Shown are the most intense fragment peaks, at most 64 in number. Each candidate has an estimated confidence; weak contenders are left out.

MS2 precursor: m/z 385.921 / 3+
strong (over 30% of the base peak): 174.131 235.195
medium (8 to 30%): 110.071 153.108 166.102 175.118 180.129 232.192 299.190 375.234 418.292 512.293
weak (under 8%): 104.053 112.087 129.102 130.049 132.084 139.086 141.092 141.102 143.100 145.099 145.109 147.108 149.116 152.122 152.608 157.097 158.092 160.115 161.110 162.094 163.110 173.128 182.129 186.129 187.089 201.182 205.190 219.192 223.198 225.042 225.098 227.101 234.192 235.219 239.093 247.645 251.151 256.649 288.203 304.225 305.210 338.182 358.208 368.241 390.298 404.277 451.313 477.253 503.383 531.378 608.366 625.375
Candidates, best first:
- [iTRAQ8plex]-ILIHSLR [0.25]
- [iTRAQ8plex]-LLIHSLR [0.25]
- [iTRAQ8plex]-LLLHSLR [0.25]
- [iTRAQ8plex]-ILLHSLR [0.25]
These differ only by I and L, which have the same mass.
Precursor neutral mass: 1154.741 Da
Matched peaks (top candidate): 110.071 (immonium H), 418.292 (b1+), 175.118 (y1+), 512.293 (y4+), 375.234 (y3+), 305.210 (whole tag), 531.378 (b2+), 256.649 (y4++), 390.298 (a1+), 625.375 (y5+), 158.092 (y1-NH3+), 288.203 (y2+), 503.383 (a2+), 112.087 (immonium R-NH3), 338.182 (int. IHS), 247.645 (y4-H2O++), 358.208 (y3-NH3+)

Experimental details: Proteins were subjected to digestion with trypsin. The peptides were measured on Q Exactive.